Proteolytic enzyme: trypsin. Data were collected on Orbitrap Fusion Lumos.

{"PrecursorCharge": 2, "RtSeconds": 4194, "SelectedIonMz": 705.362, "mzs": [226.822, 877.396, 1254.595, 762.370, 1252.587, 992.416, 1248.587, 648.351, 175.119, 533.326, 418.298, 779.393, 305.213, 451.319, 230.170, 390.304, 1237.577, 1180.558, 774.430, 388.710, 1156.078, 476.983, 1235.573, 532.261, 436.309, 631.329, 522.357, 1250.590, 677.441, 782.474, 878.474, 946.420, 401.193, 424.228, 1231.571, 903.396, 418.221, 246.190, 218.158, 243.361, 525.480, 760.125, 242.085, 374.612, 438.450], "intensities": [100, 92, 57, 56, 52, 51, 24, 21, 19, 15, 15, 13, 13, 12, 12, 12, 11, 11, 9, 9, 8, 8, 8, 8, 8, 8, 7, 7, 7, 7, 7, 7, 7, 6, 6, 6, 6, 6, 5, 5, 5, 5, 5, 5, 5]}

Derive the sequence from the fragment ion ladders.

Given a precursor m/z of 705.362 and a charge of 2+, the neutral mass equals 1408.709 Da.

y series, C-terminal end first, starting from the mass of water plus a proton (19.018):
y1 175.119: +156.101 = R
y3 418.221: +243.102 = possibly D + Q, or E + N, or G + W
y4 532.261: +114.040 = N
y5 631.329: +99.068 = V
y6 762.370: +131.041 = M
y7 877.396: +115.026 = D
y8 992.416: +115.020 = perhaps D
Last y ion to MH+: 417.30 = L/I with the terminal +304.21

Start at 1.007 (a proton) and follow the b series from the N-terminus:
b1 418.298: +417.291 = L/I with the terminal +304.21
b2 533.326: +115.028 = perhaps D
b3 648.351: +115.025 = D
b4 779.393: +131.042 = M

Putting the steps together: (tmtpro)-L{115.028}DMVN{243.102}R. This is not a full sequence. L = Leu or Ile.

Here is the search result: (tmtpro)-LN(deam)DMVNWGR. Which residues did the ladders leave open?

N(deam) weighs 115.027, for the gap of 115.028.
WG weighs 243.101, for the gap of 243.102.
Peptide mass: 1408.709 Da (calculated).

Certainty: high
Assignments:
175.119 y1
418.221 y3
532.261 y4
631.329 y5
762.370 y6
877.396 y7
992.416 y8
418.298 b1
533.326 b2
648.351 b3
779.393 b4
401.193 y3-NH3
390.304 a1
305.213 cleaved tag